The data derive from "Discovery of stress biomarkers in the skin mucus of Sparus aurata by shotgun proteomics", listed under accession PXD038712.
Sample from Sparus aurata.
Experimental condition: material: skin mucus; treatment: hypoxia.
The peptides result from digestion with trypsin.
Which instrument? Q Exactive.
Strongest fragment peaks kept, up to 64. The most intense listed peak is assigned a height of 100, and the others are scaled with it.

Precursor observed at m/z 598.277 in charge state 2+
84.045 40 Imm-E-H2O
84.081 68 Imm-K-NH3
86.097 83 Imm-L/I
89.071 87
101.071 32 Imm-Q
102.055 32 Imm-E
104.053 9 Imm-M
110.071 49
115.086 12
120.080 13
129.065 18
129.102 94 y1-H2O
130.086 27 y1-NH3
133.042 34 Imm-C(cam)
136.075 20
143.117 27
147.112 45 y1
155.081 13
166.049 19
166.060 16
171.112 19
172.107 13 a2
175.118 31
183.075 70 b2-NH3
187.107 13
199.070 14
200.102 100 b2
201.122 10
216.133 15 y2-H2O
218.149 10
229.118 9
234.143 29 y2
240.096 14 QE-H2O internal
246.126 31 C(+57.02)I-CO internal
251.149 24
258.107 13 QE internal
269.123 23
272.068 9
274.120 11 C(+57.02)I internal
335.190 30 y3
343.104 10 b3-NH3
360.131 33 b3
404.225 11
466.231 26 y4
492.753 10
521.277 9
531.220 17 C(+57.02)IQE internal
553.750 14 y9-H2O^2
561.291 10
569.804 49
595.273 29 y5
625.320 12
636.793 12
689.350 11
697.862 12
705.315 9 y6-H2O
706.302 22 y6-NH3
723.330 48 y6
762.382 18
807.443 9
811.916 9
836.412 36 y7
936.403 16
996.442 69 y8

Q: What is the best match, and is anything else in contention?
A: AQC(+57.02)IQEMTSK, 0.99